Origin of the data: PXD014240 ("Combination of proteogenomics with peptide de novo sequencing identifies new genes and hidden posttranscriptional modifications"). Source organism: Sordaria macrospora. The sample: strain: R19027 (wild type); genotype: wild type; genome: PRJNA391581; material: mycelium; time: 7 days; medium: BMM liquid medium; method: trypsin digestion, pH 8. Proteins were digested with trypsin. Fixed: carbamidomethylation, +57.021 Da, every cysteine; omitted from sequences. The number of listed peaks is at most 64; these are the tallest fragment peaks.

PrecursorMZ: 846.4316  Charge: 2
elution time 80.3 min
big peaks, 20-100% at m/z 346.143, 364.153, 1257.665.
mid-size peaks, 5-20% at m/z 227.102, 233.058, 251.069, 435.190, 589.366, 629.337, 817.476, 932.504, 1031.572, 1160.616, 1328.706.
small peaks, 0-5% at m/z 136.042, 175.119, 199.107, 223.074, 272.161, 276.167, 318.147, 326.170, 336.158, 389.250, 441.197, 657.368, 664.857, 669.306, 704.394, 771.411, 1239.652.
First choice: M(diox)SLAPEVDLDSLITR - probable, 85%
Mods: dioxidation on M1; Molecular formula: C71H122N18O27S; Share of listed intensity explained: 98%; Backbone bonds with an ion: 12 of 14; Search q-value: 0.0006; From protein: 26S proteasome regulatory subunit 6B homolog (SMACR_03700, A0A8S9A389); Position in protein: 353-367; Taxon: Sordaria macrospora; Residues whose order the peaks leave open: M1-S2, S11-L12
Marked peaks: 175.119 is y_1, 276.167 is y_2, 389.250 is y_3, 589.366 is y_5, 704.394 is y_6, 817.476 is y_7, 932.504 is y_8, 1031.572 is y_9, 1160.616 is y_10, 1257.665 is y_11, 629.337 is y_11++, 1328.706 is y_12, 664.857 is y_12++, 251.069 is b_2, 364.153 is b_3, 435.190 is b_4, 1239.652 is y_11-H2O, 233.058 is b_2-H2O, 346.143 is b_3-H2O, 136.042 is a_1, 223.074 is a_2, 336.158 is a_3, 199.107 is internal PE-CO, 227.102 is internal PE, 272.161 is internal SLA, 326.170 is internal PEV, 441.197 is internal PEVD, 669.306 is internal PEVDLD